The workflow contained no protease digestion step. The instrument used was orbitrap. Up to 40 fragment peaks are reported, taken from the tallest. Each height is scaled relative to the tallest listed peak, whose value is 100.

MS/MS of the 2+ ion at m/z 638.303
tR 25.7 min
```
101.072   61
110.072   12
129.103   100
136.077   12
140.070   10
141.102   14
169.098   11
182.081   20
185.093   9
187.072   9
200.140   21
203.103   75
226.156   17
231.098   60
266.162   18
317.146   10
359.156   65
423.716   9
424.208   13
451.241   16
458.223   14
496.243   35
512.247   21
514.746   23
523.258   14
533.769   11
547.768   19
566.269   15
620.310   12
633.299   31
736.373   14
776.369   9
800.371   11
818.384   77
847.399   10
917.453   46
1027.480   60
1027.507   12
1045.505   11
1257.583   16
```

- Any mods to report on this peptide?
  No reportable modification.

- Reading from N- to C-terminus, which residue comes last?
  Tyrosine, i.e. Y.

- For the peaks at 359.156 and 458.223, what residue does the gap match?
  Here the gap is 99.067, a match for valine (V) with its residue mass of 99.068.

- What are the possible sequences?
  TEQVGQHKDAY
Chance of being right: 99%

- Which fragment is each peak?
  * 101.072 = imm. Q
* 110.072 = imm. H
* 136.077 = imm. Y
* 182.081 = y1
* 187.072 = internal DA
* 203.103 = a2
* 231.098 = b2
* 266.162 = internal HK
* 359.156 = b3
* 451.241 = internal GQHK
* 458.223 = b4
* 496.243 = y4
* 512.247 = b9++
* 514.746 = y9-NH3++
* 523.258 = y9++
* 547.768 = b10++
* 633.299 = y5
* 800.371 = y7-H2O
* 818.384 = y7
* 917.453 = y8
* 1027.507 = y9-H2O
* 1045.505 = y9

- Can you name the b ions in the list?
  b2, b3, b4, b9 and b10.

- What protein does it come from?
  Apoptosis inhibitor 5 (API5, Q9BZZ5), residues 18 to 28.